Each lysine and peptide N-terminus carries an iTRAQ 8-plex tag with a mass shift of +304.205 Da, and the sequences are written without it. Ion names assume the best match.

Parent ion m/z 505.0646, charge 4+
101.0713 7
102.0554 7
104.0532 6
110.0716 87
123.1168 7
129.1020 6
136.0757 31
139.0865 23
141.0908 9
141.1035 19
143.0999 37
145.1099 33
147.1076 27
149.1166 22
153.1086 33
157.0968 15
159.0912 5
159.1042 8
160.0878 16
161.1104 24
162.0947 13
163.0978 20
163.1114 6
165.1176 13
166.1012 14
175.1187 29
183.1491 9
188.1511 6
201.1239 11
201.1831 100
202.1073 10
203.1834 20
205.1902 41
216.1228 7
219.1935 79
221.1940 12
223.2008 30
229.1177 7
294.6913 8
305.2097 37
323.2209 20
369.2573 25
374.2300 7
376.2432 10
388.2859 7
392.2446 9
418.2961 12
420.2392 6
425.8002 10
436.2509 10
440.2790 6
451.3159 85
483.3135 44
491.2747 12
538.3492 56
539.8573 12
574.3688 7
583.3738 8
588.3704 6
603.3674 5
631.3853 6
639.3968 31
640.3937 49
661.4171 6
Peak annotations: 305.2097 intact tag, 369.2573 b1^2, 425.8002 b2^2, 451.3159 y1, 483.3135 b3^2, 538.3492 y2, 539.8573 b4^2, 574.3688 b5-H2O^2, 583.3738 b5^2, 631.3853 b6-H2O^2, 639.3968 y3, 640.3937 b6^2
Putative peptide: KIDLSNVTSK, 99%
Elemental formula: C68[13C]21H157N22[15N]3O26 | Calculated monoisotopic mass: 2016.2347 Da | Bonds covered: 9 of 9 | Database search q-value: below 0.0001 | Precursor neutral mass: 2016.229 Da

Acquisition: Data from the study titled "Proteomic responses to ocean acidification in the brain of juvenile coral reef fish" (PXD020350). The sample derives from Acanthochromis polyacanthus. Experimental condition: material: whole brain; time: juvenile, 5 weeks old; extract: protein, tryptic peptides, SCX fractionated; mixed channels: control and elevated CO2 (short-term, long-term, inter-generational) for sensitive and tolerant parental phenotypes. The protease here was trypsin. What were the spectra measured on? Q Exactive HF.